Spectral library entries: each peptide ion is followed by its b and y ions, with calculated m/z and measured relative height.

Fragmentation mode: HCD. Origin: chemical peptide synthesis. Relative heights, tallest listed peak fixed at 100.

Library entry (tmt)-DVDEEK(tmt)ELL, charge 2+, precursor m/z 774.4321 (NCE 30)
345.197/57 b1; 444.266/16 b2; 559.292/60 b3; 587.821/22 b6(2+); 652.343/100 b7(2+);
688.335/13 b4; 708.885/78 b8(2+); 731.486/18 y4; 817.378/18 b5; 860.529/8 y5;
989.572/25 y6; 1104.599/9 y7; 1203.667/11 y8

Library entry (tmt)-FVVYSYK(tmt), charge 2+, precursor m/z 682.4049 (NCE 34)
376.276/41 y1; 377.239/100 b1; 476.307/94 b2; 539.339/28 y2; 575.375/77 b3;
626.371/56 y3; 738.439/33 b4; 789.434/72 y4; 825.471/19 b5; 888.503/57 y5;
987.571/40 y6

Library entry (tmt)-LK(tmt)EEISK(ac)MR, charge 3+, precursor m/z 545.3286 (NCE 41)
175.119/100 y1; 306.159/7 y2; 343.254/28 b1; 350.760/12 b2(2+); 415.281/31 b3(2+);
476.265/7 y3; 479.802/86 b4(2+); 536.344/38 b5(2+); 563.297/32 y4; 579.860/50 b6(2+);
646.366/41 y8(2+); 664.913/21 b7(2+); 676.381/35 y5; 730.433/29 b8(2+); 805.424/23 y6;
934.466/20 y7; 1158.714/8 b6

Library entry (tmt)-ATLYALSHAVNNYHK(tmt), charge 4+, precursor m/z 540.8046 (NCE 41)
257.171/24 y2(2+); 301.207/10 b1; 338.703/4 y3(2+); 376.276/100 y1; 395.724/3 y4(2+);
402.255/29 b2; 404.554/5 y8(3+); 433.565/3 y9(3+); 452.746/6 y5(2+); 502.280/7 y6(2+);
513.335/57 y2; 515.339/66 b3; 537.798/13 y7(2+); 543.811/12 b8(2+); 579.329/16 b9(2+);
606.328/6 y8(2+); 649.844/5 y9(2+); 676.398/10 y3; 678.402/50 b4; 685.885/6 b11(2+);
742.907/3 b12(2+); 749.440/40 b5; 790.441/5 y4; 862.524/10 b6; 904.484/8 y5;
949.556/11 b7; 1003.552/4 y6; 1074.589/3 y7

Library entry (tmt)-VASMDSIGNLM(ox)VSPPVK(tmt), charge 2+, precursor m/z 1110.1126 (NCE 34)
329.239/12 b1; 376.276/25 y1; 400.276/11 b2; 475.344/1 y2; 487.308/9 b3;
572.397/10 y3; 618.348/5 b4; 669.450/100 y4; 733.375/26 b5; 756.482/29 y5;
820.407/13 b6; 855.550/7 y6; 933.491/13 b7; 990.513/4 b8; 1002.586/3 y7;
1104.556/8 b9; 1115.670/2 y8; 1217.640/9 b10; 1286.734/4 y10; 1364.675/3 b11;
1463.744/3 b12; 1550.776/4 b13

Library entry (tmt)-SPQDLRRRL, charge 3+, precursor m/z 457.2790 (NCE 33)
288.203/3 y2; 300.706/15 y4(2+); 317.202/9 b1; 357.248/100 y5(2+); 414.255/45 b2;
414.762/1 y6(2+); 444.304/3 y3; 463.766/3 b6(2+); 527.317/3 y8(2+); 541.817/6 b7(2+);
542.314/6 b3; 657.341/76 b4

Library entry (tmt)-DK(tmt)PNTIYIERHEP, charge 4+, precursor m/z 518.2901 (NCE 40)
116.071/42 y1; 345.197/15 b1; 351.731/58 b2(2+); 382.172/3 y3; 390.704/1 y6(2+);
400.258/4 b3(2+); 457.279/87 b4(2+); 472.235/1 y7(2+); 507.803/100 b5(2+); 538.273/7 y4;
563.663/19 b10(3+); 564.345/40 b6(2+); 609.349/7 b11(3+); 645.877/18 b7(2+); 652.363/5 b12(3+);
667.316/15 y5; 702.419/5 b8(2+); 766.940/6 b9(2+); 780.400/20 y6; 844.990/2 b10(2+);
913.520/1 b11(2+); 943.463/31 y7; 1056.547/2 y8

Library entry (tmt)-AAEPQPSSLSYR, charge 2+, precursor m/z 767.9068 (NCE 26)
175.119/13 y1; 301.207/23 b1; 372.244/21 b2; 501.287/100 b3; 598.340/3 b4;
625.330/2 y5; 726.398/30 b5; 809.415/15 y7; 910.483/6 b7; 997.515/4 b8;
1034.526/99 y9; 1110.599/8 b9; 1163.569/15 y10; 1197.631/5 b10; 1234.606/23 y11;
1360.695/10 b11